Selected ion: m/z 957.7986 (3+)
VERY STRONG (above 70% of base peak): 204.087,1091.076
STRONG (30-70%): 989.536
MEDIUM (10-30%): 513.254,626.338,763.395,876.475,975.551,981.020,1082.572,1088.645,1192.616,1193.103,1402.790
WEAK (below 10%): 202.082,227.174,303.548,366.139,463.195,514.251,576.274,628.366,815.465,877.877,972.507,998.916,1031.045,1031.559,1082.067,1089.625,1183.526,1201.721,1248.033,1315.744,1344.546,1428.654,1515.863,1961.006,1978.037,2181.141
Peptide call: NSFN[Glycan:HexNAc2Hex3]ISNLLVLHLSHNR with an M+1 precursor
Est. probability: 0.90
Alternatives: none close
Modified residues: an N-glycan of composition HexNAc2Hex3 on N4
Chemical formula: C121H196N30O50
Calculated monoisotopic mass: 2869.3717 Da
Bonds covered: 12 of 16
Observed mass: 2870.374 Da (M+1 peak)
Residues whose order the peaks leave open: N1-S2, S14-R17
Fragment assignments: 202.082 -> b2; 204.087 -> HexNAc oxonium; 227.174 -> internal LL; 366.139 -> HexHexNAc oxonium; 463.195 -> b4; 513.254 -> y4; 576.274 -> b5; 626.338 -> y5; 763.395 -> y6; 815.465 -> y14^2; 876.475 -> y7; 975.551 -> y8; 989.536 -> Y0^2; 1088.645 -> y9; 1091.076 -> Y1^2; 1192.616 -> Y2^2; 1201.721 -> y10; 1315.744 -> y11; 1402.790 -> y12; 1515.863 -> y13; 1978.037 -> Y0; 2181.141 -> Y1

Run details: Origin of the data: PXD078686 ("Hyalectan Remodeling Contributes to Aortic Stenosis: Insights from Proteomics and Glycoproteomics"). The sample is from Homo sapiens. Protease for the digest: trypsin. MS2 spectra: HCD, acquired on Q Exactive HF.